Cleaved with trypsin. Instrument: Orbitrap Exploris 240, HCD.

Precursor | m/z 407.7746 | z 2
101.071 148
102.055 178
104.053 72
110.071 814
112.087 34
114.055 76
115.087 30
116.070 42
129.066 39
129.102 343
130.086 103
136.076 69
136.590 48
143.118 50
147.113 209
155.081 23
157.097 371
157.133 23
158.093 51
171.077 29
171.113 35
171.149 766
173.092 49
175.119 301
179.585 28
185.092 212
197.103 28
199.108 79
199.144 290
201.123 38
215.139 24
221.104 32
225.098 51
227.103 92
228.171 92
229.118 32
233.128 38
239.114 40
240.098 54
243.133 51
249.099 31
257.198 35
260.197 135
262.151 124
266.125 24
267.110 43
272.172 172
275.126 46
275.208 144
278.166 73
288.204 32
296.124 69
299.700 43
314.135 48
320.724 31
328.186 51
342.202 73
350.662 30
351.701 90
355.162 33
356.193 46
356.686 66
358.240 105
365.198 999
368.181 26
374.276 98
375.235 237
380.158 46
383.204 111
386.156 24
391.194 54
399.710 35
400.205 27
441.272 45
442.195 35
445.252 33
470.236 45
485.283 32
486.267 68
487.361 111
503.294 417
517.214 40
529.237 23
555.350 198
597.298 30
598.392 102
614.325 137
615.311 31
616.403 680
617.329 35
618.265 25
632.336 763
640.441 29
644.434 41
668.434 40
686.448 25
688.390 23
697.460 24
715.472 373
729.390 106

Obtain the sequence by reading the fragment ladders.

A neutral mass of 813.535 Da follows from the precursor at m/z 407.7746 with charge 2+.

Beginning at water plus a proton (19.018), read the y ions from the C-terminus:
y1 147.113: +128.095 = K
y2 275.208: +128.095 = K
y3 374.276: +99.068 = V
y4 487.361: +113.085 = L/I
y5 616.403: +129.042 = E
y6 715.472: +99.069 = V
Delta (MH+ - last y): 99.07 = V

Reading from the N-terminal end, the b series starts at a proton (1.007):
b2 199.144: +198.137 = perhaps V + V
b3 328.186: +129.042 = E
b4 441.272: +113.086 = L/I
b6 668.434: +227.162 = maybe K + V; order not shown
Last b ion to MH+ minus water: 128.10 = K

Match = VVELVKK, mass (calc.) = 813.532 Da. The steps do not tell L from I, so the letters chosen there are not shown by the ladders.

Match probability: 99%
Interpreted peaks:
a2: 171.149
y5: 616.403
y6: 715.472
y1-H2O: 129.102
b2: 199.144
y1: 147.113
imm E: 102.055
y2: 275.208
y4: 487.361
y6^2+: 358.240
y1-NH3: 130.086
y5-H2O: 598.392
y3: 374.276
int(VEL): 342.202
b3: 328.186
b4: 441.272
y5-H2O^2+: 299.700
b6: 668.434
y2-H2O: 257.198
a6: 640.441
y6-H2O: 697.460